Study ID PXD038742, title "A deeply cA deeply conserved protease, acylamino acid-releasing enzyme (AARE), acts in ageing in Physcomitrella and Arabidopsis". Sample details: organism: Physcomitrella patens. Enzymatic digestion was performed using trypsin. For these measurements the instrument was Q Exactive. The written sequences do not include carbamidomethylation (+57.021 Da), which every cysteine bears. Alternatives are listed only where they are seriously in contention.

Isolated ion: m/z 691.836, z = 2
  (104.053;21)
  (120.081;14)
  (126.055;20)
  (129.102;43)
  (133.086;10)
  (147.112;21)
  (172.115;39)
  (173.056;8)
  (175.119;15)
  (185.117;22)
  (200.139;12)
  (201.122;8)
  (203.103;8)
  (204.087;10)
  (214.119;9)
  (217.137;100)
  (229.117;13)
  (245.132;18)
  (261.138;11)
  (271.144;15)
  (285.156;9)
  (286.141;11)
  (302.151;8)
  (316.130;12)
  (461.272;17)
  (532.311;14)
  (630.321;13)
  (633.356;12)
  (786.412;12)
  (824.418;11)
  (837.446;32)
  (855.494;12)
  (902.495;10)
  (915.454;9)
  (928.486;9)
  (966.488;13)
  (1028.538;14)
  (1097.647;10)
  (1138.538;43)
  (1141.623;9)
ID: MLGDEFGTASNIK
Estimated confidence: confident, 99%
Close rivals: n/a
Modified residues: none
Theoretical neutral mass: 1381.6548 Da
Bond coverage: 8 of 12
Fragment ions:
ion	m/z
y1	147.112
y4	461.272
y5	532.311
y6	633.356
y8	837.446
y9	966.488
y11	1138.538
b2	245.132
b3	302.151
y1-H2O	129.102
a2	217.137
internal-GD	173.056
internal-LGD	286.141
M immonium	104.053
F immonium	120.081